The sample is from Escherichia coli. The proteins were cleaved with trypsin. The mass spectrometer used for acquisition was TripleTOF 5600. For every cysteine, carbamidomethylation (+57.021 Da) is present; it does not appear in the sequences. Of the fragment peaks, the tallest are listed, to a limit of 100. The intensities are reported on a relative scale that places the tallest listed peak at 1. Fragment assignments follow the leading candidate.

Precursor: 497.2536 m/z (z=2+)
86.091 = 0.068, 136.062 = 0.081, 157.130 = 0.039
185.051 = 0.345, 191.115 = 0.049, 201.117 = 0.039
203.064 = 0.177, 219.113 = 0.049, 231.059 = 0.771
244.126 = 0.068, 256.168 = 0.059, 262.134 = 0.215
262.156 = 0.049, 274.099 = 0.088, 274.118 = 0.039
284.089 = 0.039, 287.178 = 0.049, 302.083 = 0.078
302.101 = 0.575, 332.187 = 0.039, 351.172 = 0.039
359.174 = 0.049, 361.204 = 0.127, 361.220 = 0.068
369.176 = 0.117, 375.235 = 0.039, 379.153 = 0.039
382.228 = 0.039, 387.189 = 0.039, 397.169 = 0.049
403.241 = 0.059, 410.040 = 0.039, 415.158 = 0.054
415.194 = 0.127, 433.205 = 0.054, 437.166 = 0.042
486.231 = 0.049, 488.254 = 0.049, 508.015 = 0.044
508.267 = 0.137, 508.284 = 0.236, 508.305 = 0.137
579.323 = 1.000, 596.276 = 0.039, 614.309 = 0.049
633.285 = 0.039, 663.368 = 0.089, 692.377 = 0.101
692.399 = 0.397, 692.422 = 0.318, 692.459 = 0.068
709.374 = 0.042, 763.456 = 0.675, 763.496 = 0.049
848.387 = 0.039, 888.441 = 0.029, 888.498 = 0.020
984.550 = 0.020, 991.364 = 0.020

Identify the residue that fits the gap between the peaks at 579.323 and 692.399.
The difference is 113.076, which corresponds to leucine or isoleucine (L/I), residue mass 113.084.

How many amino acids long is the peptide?
It contains 9 residues.

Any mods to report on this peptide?
No, none.

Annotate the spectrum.
361.204 [y3 +VDK]; 508.284 [y4 +F]; 579.323 [y5 +A]; 692.399 [y6 +L]; 382.228 [y7^2 +A]; 231.059 [b2 +DD]; 302.101 [b3 +A]; 486.231 [b5 +LA]; 633.285 [b6 +F]; 244.126 [y2-18]; 284.089 [b3-18]; 397.169 [b4-18]; 203.064 [a2]; 274.099 [a3]; 488.254 [p-18^2]; 219.113 [internal-AF]; 256.168 [internal-ALA]

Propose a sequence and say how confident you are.
DDALAFVDK [99%]

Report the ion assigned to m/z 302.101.
The peak at m/z 302.101 comes from b3, that is, the first 3 residues (DDA), charge 1+.

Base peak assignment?
It is y5 at m/z 579.323: the last 5 residues (AFVDK), charge 1+.

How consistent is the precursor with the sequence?
The m/z should be 497.2480 in theory, so the error is +11.2 ppm.

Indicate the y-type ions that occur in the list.
y3, y4, y5, y6 and y7.